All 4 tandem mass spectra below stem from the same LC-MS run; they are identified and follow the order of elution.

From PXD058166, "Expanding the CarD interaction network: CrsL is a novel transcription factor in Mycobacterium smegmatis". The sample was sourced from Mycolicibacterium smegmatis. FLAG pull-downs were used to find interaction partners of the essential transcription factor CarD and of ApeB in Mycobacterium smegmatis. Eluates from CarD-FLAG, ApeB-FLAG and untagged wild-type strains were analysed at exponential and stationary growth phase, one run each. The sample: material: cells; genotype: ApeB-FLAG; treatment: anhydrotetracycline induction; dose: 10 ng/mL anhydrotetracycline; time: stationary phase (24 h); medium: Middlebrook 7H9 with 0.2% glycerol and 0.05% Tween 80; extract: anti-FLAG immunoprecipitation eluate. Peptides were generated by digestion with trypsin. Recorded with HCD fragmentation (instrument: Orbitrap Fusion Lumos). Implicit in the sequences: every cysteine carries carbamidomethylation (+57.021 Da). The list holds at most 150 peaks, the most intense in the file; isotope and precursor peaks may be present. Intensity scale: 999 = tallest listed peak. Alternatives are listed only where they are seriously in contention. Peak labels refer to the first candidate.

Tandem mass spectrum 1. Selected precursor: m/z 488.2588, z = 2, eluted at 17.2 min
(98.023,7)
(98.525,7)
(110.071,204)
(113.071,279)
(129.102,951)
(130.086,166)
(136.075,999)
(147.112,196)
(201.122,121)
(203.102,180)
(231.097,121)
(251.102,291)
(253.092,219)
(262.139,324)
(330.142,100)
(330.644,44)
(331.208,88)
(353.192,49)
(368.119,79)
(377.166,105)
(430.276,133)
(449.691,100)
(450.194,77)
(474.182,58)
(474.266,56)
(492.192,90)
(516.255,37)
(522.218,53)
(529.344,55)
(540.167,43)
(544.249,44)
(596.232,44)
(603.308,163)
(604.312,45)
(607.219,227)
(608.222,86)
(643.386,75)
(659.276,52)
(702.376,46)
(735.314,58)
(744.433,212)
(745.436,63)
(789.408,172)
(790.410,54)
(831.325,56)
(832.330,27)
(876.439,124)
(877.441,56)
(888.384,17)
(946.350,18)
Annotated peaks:
- 474.266: y4
- 603.308: y5
- 604.312: y5 iso1
- 702.376: y6
- 789.408: y7
- 790.410: y7 iso1
- 876.439: y8
- 877.441: y8 iso1
Best candidate: VSSVEEAVR [0.90]
Apparently also in the isolation window: TETNVVGVR [z=2] - b2 231.097, y3 331.208, y4 430.276, y5 529.344, y6 643.386, y7 744.433

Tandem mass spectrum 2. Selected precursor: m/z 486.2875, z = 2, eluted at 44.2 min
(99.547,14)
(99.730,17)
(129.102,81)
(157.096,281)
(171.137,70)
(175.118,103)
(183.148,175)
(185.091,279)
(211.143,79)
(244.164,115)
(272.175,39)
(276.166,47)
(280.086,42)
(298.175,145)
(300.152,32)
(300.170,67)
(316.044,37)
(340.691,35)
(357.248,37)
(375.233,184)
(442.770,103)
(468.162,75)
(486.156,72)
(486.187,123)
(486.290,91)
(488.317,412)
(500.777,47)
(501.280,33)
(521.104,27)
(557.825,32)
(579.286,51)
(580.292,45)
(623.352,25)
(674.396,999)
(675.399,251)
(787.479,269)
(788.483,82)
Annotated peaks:
- 157.096: a2
- 175.118: y1
- 183.148: internal PI-CO
- 185.091: b2
- 211.143: internal PI
- 272.175: internal IW-CO
- 276.166: y2
- 298.175: b3
- 300.170: internal IW
- 375.233: y3
- 442.770: y7²⁺
- 488.317: y4
- 674.396: y5
- 675.399: y5 iso1
- 787.479: y6
- 788.483: y6 iso1
Best candidate: SPIWLVTR [0.99]

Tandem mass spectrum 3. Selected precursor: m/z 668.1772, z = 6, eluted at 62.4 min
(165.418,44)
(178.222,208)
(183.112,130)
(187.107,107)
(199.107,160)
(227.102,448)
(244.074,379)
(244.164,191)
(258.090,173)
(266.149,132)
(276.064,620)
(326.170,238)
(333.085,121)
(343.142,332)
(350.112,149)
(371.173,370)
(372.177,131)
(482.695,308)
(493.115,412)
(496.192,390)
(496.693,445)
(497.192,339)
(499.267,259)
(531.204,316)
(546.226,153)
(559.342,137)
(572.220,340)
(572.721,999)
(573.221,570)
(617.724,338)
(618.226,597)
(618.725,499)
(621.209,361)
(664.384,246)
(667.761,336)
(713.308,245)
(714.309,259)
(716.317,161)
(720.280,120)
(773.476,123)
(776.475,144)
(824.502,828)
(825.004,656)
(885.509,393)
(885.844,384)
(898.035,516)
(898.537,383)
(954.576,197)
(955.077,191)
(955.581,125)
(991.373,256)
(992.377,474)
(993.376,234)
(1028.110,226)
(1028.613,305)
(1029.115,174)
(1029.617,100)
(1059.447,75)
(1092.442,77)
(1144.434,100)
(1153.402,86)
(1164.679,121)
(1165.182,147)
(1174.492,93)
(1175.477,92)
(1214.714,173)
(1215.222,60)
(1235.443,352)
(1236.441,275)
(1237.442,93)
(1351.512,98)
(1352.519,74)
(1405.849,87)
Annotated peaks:
- 187.107: internal VS
- 199.107: internal TP
- 227.102: internal PE
- 244.164: y2
- 258.090: internal PC
- 276.064: b2
- 326.170: internal VPE
- 333.085: b3
- 371.173: internal PCI
- 372.177: internal PCI iso1
- 493.115: b4
- 496.192: b8²⁺
- 496.693: b8²⁺ iso1
- 497.192: b8²⁺ iso2
- 499.267: internal KPCI
- 531.204: internal PCIC
- 559.342: y5
- 617.724: b10-H2O²⁺
- 621.209: b5
- 773.476: y7
- 824.502: y15²⁺
- 825.004: y15²⁺ iso1
- 898.035: y16²⁺
- 898.537: y16²⁺ iso1
- 954.576: y17²⁺
- 955.077: y17²⁺ iso1
- 955.581: y17²⁺ iso2
- 991.373: b8
- 1028.110: y18²⁺
- 1028.613: y18²⁺ iso1
- 1029.115: y18²⁺ iso2
- 1029.617: y18²⁺ iso3
- 1164.679: y21²⁺
- 1165.182: y21²⁺ iso1
- 1351.512: b11
- 1352.519: b11 iso1
Best candidate: DCGCKPCICTVPEVSSVFIFPPKPKDVLTITLTPK [0.90]

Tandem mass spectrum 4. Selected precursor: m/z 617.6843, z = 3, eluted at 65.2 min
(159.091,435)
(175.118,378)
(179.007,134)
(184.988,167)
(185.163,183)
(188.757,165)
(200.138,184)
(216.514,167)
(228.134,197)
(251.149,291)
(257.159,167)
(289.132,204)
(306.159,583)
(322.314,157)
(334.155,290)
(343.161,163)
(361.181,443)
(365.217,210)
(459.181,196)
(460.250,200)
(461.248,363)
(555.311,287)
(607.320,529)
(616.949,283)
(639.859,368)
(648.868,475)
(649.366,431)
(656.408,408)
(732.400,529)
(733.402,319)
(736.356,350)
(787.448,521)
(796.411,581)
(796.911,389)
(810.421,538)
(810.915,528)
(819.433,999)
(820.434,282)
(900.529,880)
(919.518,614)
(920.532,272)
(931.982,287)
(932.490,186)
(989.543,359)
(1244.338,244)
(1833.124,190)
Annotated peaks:
- 159.091: immonium W
- 185.163: a2
- 257.159: y2-H2O
- 343.161: internal NLD
- 365.217: internal PPLG
- 461.248: y3
- 555.311: b5
- 639.859: y12-H2O²⁺
- 648.868: y12²⁺
- 649.366: y12²⁺ iso1
- 732.400: y6
- 733.402: y6 iso1
- 819.433: y7
- 820.434: y7 iso1
- 919.518: b9
- 989.543: y9
Best candidate: VLNLDPPLGISGTLWQK [0.90]
Apparently also in the isolation window: HLNGVWGLGERPGVFIEFVADR [z=4] - y1 175.118, b2 251.149, y3 361.181, y4 460.250, y5 607.320, y6 736.356